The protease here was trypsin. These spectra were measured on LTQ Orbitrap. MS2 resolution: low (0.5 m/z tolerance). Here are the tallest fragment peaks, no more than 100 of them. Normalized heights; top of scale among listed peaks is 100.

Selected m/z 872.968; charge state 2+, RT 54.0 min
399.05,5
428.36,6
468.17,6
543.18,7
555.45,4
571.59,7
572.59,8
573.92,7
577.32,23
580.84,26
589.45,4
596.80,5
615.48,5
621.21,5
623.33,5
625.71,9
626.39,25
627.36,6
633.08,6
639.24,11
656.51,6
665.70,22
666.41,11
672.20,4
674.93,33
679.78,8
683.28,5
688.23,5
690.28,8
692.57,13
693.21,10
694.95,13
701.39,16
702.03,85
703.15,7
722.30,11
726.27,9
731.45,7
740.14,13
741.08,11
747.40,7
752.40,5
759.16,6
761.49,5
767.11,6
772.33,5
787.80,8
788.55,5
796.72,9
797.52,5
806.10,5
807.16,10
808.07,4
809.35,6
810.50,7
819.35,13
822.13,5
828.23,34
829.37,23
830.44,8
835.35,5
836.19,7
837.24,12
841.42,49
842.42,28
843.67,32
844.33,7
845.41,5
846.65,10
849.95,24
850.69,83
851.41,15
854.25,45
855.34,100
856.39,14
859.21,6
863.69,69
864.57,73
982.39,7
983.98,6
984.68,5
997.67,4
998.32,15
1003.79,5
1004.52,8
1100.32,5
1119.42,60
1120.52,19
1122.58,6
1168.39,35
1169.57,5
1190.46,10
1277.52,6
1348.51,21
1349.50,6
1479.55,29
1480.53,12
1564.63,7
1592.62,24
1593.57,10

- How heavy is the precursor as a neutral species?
  1743.921 Da, obtained as 2 × (m/z − 1.00728).

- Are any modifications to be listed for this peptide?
  Modified: yes (a heavy SILAC label on R5 and a heavy SILAC label on K17).

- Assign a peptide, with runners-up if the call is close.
  TSILR(+6.02)PGGSEDASAMLK(+6.02) [0.99]

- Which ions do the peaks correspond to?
  468.17 [y4], 577.32 [b5], 626.39 [y6], 627.36 [y6 13C], 639.24 [b13^2+], 665.70 [y13^2+ or b14-18^2+], 674.93 [b14^2+], 722.30 [y14^2+], 731.45 [b7], 796.72 [b16^2+], 863.69 [precursor-18^2+], 1004.52 [b10], 1119.42 [b11], 1120.52 [b11 13C], 1168.39 [y12], 1169.57 [y12 13C], 1190.46 [b12], 1277.52 [b13], 1348.51 [b14], 1349.50 [b14 13C], 1479.55 [b15], 1480.53 [b15 13C], 1564.63 [a16], 1592.62 [b16], 1593.57 [b16 13C]

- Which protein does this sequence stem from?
  Thimet oligopeptidase (Thop1, Q8C1A5), residues 643 to 659.

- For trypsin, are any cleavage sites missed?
  Zero missed sites.